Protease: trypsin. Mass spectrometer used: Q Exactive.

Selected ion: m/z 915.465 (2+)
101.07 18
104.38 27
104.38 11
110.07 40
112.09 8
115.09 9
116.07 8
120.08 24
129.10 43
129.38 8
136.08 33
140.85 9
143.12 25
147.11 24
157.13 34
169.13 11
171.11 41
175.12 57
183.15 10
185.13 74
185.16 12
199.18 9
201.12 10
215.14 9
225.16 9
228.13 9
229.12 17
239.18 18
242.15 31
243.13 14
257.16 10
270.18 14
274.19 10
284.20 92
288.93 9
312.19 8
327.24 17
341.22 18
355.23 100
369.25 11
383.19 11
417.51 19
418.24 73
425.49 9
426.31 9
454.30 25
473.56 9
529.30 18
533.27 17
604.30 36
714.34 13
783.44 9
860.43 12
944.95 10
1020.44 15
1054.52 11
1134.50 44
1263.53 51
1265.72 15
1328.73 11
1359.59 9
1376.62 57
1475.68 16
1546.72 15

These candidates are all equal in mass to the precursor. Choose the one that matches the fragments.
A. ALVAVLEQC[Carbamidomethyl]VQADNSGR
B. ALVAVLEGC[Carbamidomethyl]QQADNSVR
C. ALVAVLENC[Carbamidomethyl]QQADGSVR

The answer is C. Matched b and y ions: 10 for A, 11 for B and 16 for C.

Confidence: high
Annotation: 101.07 (immonium Q), 112.09 (immonium R-NH3), 143.12 (VA-CO internal), 157.13 (a2), 171.11 (VA internal), 175.12 (y1), 185.13 (b2), 215.14 (LE-CO internal), 243.13 (LE internal), 257.16 (y2-NH3), 270.18 (VAV internal), 274.19 (y2), 284.20 (b3), 327.24 (a4), 355.23 (b4), 418.24 (y4), 426.31 (a5), 454.30 (b5), 533.27 (y5), 604.30 (y6), 714.34 (y7-H2O), 860.43 (y8), 1020.44 (y9), 1134.50 (y10), 1263.53 (y11), 1359.59 (y12-NH3), 1376.62 (y12), 1475.68 (y13), 1546.72 (y14)